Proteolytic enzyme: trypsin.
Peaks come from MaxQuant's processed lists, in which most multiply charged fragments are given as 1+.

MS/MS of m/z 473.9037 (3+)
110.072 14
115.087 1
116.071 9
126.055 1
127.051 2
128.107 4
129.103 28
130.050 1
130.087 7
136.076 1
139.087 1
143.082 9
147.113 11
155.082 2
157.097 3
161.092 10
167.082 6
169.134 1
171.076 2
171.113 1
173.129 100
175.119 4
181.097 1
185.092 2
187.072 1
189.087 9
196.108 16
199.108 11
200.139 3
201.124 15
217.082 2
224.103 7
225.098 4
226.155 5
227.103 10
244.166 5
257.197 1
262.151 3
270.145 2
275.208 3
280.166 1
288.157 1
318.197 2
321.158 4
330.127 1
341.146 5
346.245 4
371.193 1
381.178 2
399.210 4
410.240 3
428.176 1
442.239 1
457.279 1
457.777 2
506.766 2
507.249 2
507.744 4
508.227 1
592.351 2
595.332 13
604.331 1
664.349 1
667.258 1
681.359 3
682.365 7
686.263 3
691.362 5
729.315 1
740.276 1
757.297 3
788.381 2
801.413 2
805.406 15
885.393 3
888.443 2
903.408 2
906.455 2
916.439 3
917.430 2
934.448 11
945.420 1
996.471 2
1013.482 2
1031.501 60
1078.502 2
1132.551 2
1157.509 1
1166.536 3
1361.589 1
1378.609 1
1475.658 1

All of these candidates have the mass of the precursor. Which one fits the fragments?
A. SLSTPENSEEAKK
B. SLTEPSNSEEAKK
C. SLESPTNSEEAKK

The answer is SLSTPENSEEAKK, option A. The b and y ions that match come to 12 for A, 8 for B and 9 for C.

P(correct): 0.99
Matched peaks: 147.113 [y1], 275.208 [y2], 346.245 [y3], 604.331 [y5], 691.362 [y6], 805.406 [y7], 934.448 [y8], 1031.501 [y9], 1132.551 [y10], 201.124 [b2], 288.157 [b3], 945.420 [b9], 129.103 [y1-H2O], 130.087 [y1-NH3], 257.197 [y2-H2O], 457.279 [y4-H2O], 788.381 [y7-NH3], 916.439 [y8-H2O], 917.430 [y8-NH3], 1013.482 [y9-H2O], 507.249 [y9-H2O++], 507.744 [y9-NH3++], 270.145 [b3-H2O], 371.193 [b4-H2O], 173.129 [a2], 161.092 [internal ST-CO], 171.076 [internal ST-H2O], 171.113 [internal TP-CO], 181.097 [internal TP-H2O], 189.087 [internal ST], 199.108 [internal TP], 200.139 [internal AK], 217.082 [internal SE], 227.103 [internal PE], 330.127 [internal EEA], 341.146 [internal PEN], 428.176 [internal PENS], 686.263 [internal PENSEE]